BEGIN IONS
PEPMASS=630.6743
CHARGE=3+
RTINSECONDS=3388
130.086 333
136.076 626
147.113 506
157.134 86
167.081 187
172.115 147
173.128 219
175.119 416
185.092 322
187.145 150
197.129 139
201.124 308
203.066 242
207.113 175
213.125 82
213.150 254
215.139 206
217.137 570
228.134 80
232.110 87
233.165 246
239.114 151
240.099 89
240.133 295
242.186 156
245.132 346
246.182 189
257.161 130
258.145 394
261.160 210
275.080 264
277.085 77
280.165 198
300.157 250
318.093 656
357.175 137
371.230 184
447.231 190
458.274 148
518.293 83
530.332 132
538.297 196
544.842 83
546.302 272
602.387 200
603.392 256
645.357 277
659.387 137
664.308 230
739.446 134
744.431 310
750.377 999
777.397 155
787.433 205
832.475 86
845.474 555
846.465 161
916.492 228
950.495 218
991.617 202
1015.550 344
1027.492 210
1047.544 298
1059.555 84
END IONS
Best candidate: LKEM[+15.9949]IYEEVHTLIQK, fairly confident
Molecular formula: C85H140N20O26S
Precursor error: +2.2 ppm
Explained intensity: 17%
Bonds covered: 5 of 14
Protein's organism: Dreissena polymorpha
Precursor neutral mass: 1889.001 Da
Peak identities: 136.076 Y immonium, 147.113 y1, 258.145 y2-NH3, 130.086 y1-NH3, 602.387 y5, 371.230 b3, 242.186 b2, 739.446 y6, 257.161 y2-H2O

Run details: Material from Dreissena polymorpha was analysed. Digestion was done with trypsin. The peptides were measured on Q Exactive.